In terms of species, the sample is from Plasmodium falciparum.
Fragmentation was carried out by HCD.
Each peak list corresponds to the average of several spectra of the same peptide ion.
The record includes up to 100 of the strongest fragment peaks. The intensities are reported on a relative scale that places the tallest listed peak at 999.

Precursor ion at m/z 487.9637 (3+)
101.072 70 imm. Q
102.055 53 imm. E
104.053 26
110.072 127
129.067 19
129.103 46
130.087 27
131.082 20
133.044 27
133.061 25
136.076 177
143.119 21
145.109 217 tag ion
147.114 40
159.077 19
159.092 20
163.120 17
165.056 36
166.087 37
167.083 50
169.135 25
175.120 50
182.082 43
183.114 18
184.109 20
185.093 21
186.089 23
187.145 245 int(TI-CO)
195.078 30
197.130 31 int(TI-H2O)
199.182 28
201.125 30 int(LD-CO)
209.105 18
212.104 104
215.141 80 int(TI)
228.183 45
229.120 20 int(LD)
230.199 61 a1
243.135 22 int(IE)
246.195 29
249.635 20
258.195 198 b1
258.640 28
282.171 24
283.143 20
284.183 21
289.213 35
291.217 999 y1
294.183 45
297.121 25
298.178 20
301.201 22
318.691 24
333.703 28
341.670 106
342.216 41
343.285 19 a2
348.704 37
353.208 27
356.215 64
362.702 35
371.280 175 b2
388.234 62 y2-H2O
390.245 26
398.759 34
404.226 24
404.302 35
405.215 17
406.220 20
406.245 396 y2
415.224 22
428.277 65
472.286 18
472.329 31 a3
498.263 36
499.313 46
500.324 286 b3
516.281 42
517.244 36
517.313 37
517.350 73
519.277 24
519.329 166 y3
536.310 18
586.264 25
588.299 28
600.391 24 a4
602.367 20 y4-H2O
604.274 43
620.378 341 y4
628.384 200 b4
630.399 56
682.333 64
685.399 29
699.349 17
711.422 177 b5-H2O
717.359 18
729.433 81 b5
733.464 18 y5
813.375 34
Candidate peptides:
- [iTRAQ4plex]-LIEQTITLDK[iTRAQ4plex]	99%
Mods: an iTRAQ 4-plex tag on the N-terminus and an iTRAQ 4-plex tag on K10
Bonds covered: 9 of 9
Residues whose order the peaks leave open: none